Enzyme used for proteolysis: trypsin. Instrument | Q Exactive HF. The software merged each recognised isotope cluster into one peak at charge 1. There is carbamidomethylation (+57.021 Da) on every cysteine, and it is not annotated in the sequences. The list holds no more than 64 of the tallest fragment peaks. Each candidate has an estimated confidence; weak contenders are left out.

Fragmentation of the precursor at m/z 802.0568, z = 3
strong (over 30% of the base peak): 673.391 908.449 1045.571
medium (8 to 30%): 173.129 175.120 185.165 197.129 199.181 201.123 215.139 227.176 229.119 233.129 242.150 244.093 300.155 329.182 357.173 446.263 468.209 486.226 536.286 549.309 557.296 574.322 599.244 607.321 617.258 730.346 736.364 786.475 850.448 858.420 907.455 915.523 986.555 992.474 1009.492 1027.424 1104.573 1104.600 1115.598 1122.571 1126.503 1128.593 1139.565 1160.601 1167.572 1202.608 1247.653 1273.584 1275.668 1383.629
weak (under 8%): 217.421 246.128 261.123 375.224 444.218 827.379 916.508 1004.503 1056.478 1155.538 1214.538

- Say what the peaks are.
  375.224 = y(3) +VEK; 446.263 = y(4) +A; 574.322 = y(5) +Q; 673.391 = y(6) +V; 786.475 = y(7) +I; 915.523 = y(8) +E; 986.555 = y(9) +A; 1115.598 = y(10) +E; 486.226 = b(4); 617.258 = b(5) +M; 730.346 = b(6) +I; 557.296 = y(5)-NH3; 468.209 = b(4)-H2O; 215.139 = a(2); 300.155 = internal AVE

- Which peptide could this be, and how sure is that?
  1. EIENMIQDQTSEAEIVQAVEK | almost certain

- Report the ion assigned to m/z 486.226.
  The ion at m/z 486.226 is b(4), corresponding to the first 4 residues (EIEN), charge 1+.

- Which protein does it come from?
  Prosaposin (psap, E7FCT1), residues 323 to 343.

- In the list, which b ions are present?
  b4, b5 and b6.

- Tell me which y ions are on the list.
  y3, y4, y5, y6, y7, y8, y9 and y10.